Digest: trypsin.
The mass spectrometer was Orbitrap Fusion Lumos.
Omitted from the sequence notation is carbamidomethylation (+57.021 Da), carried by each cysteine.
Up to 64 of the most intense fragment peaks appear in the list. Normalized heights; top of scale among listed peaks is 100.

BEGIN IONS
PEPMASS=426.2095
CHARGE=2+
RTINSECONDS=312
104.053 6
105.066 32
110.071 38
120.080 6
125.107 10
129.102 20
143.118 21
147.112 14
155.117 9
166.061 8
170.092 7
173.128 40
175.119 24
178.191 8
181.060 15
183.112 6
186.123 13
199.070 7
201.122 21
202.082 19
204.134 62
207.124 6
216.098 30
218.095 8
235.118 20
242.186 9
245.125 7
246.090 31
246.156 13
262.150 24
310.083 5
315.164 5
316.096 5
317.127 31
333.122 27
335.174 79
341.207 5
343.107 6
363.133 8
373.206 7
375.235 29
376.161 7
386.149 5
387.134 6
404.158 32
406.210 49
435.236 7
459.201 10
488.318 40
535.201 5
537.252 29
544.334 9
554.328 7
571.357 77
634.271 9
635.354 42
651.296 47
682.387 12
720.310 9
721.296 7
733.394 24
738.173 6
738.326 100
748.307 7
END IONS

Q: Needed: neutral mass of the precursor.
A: It is 850.404 Da, since (m/z − 1.00728) × 2 gives that value.

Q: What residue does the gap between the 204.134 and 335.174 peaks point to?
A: The gap amounts to 131.040; the matching residue is methionine (M) at residue mass 131.040.

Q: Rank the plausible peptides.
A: LSNMAMGK
Est. probability: 0.99
Other contenders: none

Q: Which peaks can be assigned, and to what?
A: Imm-M (104.053), y1-H2O (129.102), y1 (147.112), a2 (173.128), b2-H2O (183.112), y2-H2O (186.123), b2 (201.122), y2 (204.134), b3 (315.164), internal NMA (317.127), internal SNM (333.122), y3 (335.174), internal SNMA (404.158), y4 (406.210), y5 (537.252), y6-NH3 (634.271), y6 (651.296), y7-H2O (720.310), y7-NH3 (721.296), y7 (738.326)
Apparently also in the isolation window: SQM(+15.99)LLSR (2+), giving y1 (175.119), b2 (216.098), y2 (262.150), b3 (363.133), y3 (375.235), y4 (488.318), y5 (635.354)